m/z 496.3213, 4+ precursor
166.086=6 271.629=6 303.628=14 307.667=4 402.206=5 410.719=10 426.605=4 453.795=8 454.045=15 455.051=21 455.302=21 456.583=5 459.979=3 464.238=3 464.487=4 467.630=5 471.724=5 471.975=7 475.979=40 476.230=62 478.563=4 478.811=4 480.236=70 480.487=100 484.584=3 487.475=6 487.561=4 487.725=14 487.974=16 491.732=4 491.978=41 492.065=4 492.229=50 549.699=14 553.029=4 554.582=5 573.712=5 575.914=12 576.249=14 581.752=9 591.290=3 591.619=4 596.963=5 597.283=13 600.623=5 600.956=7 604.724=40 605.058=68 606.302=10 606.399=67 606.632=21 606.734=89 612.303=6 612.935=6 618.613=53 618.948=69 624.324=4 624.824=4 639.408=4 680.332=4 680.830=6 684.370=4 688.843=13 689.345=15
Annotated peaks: 166.086 is y1+, 604.724 is y18+++, 453.795 is y18++++, 478.563 is y19++++, 455.302 is b5+, 639.408 is b14++, 426.605 is b14+++, 606.399 is b19+++, 492.065 is prec-NH3++++, 454.045 is y18++++ M+1, 478.811 is y19++++ M+1, 605.058 is y18+++ M+1, 606.734 is b19+++ M+1
Hits: {"AVGVKKPAAKGAAKKKALVF": "60%"}
Neutral mass: 1981.256 Da

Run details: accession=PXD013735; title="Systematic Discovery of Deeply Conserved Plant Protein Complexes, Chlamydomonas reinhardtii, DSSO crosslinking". Organism: Chlamydomonas reinhardtii. Proteins were cut into peptides with chymotrypsin. Recorded with CID fragmentation (instrument: Orbitrap Fusion Lumos).